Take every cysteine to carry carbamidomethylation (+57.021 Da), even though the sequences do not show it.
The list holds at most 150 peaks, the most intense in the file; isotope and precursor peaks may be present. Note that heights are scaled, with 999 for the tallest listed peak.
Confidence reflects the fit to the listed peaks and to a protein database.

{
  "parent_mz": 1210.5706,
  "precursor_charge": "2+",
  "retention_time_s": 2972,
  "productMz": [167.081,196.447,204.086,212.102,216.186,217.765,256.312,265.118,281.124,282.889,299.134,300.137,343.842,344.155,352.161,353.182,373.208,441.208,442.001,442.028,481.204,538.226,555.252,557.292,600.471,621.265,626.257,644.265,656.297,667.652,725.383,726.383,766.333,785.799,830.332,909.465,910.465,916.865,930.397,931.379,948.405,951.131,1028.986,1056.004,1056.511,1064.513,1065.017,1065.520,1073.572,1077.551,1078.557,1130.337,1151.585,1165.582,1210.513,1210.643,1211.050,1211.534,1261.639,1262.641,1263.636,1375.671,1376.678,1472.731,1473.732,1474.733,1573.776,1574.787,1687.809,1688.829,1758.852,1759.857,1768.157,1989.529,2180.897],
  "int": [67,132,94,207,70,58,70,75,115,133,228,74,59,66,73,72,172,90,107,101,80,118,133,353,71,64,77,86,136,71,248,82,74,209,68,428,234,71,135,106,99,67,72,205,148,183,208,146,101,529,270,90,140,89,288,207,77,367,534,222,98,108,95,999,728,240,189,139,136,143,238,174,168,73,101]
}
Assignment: EYPNSAANTPNPSPAPSPAPSPEK
Estimated confidence: firm, 99%
Mods: none; Elemental formula: C105H158N28O38; Theoretical neutral mass: 2419.1292 Da; Bond coverage: 12 of 23; Protein: Pyridoxal phosphate homeostasis protein (PLPBP, A0A671TTM1); Protein's organism: Sparus aurata; Measured neutral mass: 2419.127 Da
Fragment assignments:
- internal PN, 212.102
- a2, 265.118
- internal PNS-18, 281.124
- internal PNS, 299.134
- internal PNS isotope, 300.137
- internal NSAA, 344.155
- internal PSPA, 353.182
- y3, 373.208
- internal PNSAA, 441.208
- internal PNSAAN, 555.252
- y5, 557.292
- b6-18, 644.265
- y7, 725.383
- y7 isotope, 726.383
- b8-17, 830.332
- y9, 909.465
- y9 isotope, 910.465
- b9-18, 930.397
- b9-17, 931.379
- b9, 948.405
- y22-17^2, 1056.004
- y22-17^2 isotope, 1056.511
- y22^2, 1064.513
- y22^2 isotope, 1065.017
- y22^2 2nd isotope, 1065.520
- y11, 1077.551
- y11 isotope, 1078.557
- y13, 1261.639
- y13 isotope, 1262.641
- y13 2nd isotope, 1263.636
- y14, 1375.671
- y14 isotope, 1376.678
- y15, 1472.731
- y15 isotope, 1473.732
- y15 2nd isotope, 1474.733
- y16, 1573.776
- y16 isotope, 1574.787
- y17, 1687.809
- y18, 1758.852
- y18 isotope, 1759.857

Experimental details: Sample origin: Sparus aurata. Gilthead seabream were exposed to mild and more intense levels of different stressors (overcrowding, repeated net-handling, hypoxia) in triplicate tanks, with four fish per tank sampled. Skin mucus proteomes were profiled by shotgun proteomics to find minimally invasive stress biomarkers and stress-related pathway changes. Recorded for this sample: material: skin mucus; treatment: hypoxia. For digestion, trypsin was used. Acquired on Q Exactive.